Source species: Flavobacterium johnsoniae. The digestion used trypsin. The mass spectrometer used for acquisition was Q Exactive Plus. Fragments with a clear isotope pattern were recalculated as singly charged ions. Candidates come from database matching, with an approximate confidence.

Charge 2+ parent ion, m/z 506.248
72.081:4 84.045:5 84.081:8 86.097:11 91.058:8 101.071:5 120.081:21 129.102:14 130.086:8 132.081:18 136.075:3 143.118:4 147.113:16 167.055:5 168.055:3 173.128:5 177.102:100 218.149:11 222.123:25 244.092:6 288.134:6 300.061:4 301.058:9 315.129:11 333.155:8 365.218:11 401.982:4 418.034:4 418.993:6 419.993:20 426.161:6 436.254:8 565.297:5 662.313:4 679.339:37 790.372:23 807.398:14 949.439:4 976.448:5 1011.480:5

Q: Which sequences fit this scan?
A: (cam)-FQNEAFAK
Estimated confidence: 85%
Runners-up: -

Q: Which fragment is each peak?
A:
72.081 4 ?
84.045 5 imm(E-H2O)
84.081 8 imm(K-NH3)
86.097 11 ?
91.058 8 ?
101.071 5 imm(Q)
120.081 21 imm(F)
129.102 14 y1-H2O
130.086 8 y1-NH3
132.081 18 ?
136.075 3 ?
143.118 4 ?
147.113 16 y1
167.055 5 ?
168.055 3 ?
173.128 5 ?
177.102 100 a1
218.149 11 y2
222.123 25 ?
244.092 6 NE internal
288.134 6 ?
300.061 4 ?
301.058 9 ?
315.129 11 NEA internal
333.155 8 b2
365.218 11 y3
401.982 4 ?
418.034 4 ?
418.993 6 ?
419.993 20 ?
426.161 6 ?
436.254 8 y4
565.297 5 y5
662.313 4 y6-NH3
679.339 37 y6
790.372 23 y7-NH3
807.398 14 y7
949.439 4 ?
976.448 5 ?
1011.480 5 ?

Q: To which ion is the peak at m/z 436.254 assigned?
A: m/z 436.254 is identified as y4, representing the last 4 residues (AFAK), charge 1+.